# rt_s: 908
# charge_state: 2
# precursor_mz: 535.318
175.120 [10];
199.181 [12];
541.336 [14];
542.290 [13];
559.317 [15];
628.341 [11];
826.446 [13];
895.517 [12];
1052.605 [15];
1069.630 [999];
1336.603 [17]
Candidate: LLNGLPMRR
Posterior probability: 0.90
Other contenders: -
Mods: none
Theoretical neutral mass: 1068.6226 Da
Intensity explained: 95%
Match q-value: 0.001
Peak identities: precursor = 1069.630 | y4 = 559.317 | y4-NH3 = 542.290 | y7-NH3 = 826.446 | a2 = 199.181 | b8 = 895.517 | y1 = 175.120

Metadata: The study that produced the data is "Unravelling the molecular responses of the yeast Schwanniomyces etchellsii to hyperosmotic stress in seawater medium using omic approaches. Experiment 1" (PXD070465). Protease for the digest: trypsin. For these measurements the instrument was TripleTOF 6600+.